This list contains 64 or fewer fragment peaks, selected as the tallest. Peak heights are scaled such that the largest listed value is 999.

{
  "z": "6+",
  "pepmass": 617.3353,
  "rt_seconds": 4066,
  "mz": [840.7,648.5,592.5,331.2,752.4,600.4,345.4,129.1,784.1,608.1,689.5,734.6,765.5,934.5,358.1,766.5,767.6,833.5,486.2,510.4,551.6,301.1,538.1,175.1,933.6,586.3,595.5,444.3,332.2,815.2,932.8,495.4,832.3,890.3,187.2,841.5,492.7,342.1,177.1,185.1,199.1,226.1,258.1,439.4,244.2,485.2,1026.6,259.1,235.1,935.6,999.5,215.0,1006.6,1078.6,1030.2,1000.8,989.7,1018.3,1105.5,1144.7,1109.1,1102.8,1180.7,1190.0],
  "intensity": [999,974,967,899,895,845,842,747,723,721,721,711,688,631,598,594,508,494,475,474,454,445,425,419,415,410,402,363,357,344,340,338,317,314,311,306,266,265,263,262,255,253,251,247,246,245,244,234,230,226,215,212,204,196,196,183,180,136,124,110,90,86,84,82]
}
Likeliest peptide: AIKGPHLANSILFQSSGLTNGIIEEKDIHEELPK (0.90)
Mods: none | Chemical formula: C165H268N44O52 | Calculated monoisotopic mass: 3697.9679 Da | Intensity explained: 16% | Cleavages seen: 9 of 33 | Protein: Guanine nucleotide-binding protein-like 3 (GNL3, Q9BVP2) | Location: 442-475 | Precursor neutral mass: 3697.968 Da | Order not shown by the fragments: A1-I2, K3-P5, H6-S10, L12-Q14, G17-I28, H29-E30, E31-L32, P33-K34
Explained peaks: 752.4 [y6], 129.1 [y1-H2O], 486.2 [y4], 495.4 [b10++], 185.1 [b2], 226.1 [y2-H2O], 439.4 [a5], 244.2 [y2], 1078.6 [y29+++], 989.7 [y17++ or b10], 1018.3 [y18++], 1105.5 [y20++], 1102.8 [b11]

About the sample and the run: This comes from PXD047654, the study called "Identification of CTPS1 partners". Species of origin: Homo sapiens. Experimental condition: strain: HEK293T; material: cells; extract: GFP-Trap immunoprecipitate, on-bead tryptic digest. Enzyme used for proteolysis: trypsin. The fragmentation method was HCD, and the measurements were made on Orbitrap Fusion. Fragment tolerance: 0.5 m/z.